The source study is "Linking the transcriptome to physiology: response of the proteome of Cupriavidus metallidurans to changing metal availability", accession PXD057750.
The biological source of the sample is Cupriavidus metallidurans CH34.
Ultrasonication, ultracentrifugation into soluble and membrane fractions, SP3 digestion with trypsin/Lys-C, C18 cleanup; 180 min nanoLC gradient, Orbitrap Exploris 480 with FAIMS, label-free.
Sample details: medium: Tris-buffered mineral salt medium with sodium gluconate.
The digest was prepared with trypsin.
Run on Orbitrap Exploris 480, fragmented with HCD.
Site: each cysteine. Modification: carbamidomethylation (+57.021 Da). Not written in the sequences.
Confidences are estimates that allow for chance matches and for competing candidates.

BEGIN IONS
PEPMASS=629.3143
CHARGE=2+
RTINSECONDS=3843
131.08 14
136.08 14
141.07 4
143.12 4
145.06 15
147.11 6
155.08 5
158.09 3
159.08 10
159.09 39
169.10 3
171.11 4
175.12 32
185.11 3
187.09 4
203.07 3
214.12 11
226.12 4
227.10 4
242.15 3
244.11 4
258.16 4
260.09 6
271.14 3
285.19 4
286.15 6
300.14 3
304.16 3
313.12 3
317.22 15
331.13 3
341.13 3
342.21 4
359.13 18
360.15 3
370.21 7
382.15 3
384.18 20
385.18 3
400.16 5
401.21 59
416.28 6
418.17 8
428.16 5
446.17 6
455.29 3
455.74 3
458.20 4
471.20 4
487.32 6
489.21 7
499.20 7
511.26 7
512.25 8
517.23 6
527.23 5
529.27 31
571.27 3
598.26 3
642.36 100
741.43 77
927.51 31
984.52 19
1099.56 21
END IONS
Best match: ASN(+0.98)GWVLQPER
Certainty: 0.99
Competing matches: none
PTMs: deamidation on N3; Molecular formula: C55H84N16O18; Precursor mass error: -0.7 ppm; Share of listed intensity explained: 75%; Backbone bonds with an ion: 9 of 10; From protein: Uncharacterized protein (Rmet_2242, Q1LL55); Protein's organism: Cupriavidus metallidurans; Residues the ladder does not order: A1-S2
Fragment matches: 175.12 is y1; 304.16 is y2; 401.21 is y3; 529.27 is y4; 642.36 is y5; 741.43 is y6; 927.51 is y7; 984.52 is y8; 1099.56 is y9; 159.08 is b2; 158.09 is y1-NH3; 286.15 is y2-H2O; 384.18 is y3-NH3; 511.26 is y4-H2O; 512.25 is y4-NH3; 455.74 is y7-NH3^2+; 141.07 is b2-H2O; 499.20 is b5-H2O; 598.26 is b6-H2O; 131.08 is a2; 203.07 is int SN(+0.98); 226.12 is int QP; 227.10 is int PE; 242.15 is int LQ; 244.11 is int GW; 260.09 is int SN(+0.98)G; 359.13 is int N(+0.98)GW; 446.17 is int SN(+0.98)GW; 458.20 is int N(+0.98)GWV; 159.09 is W immonium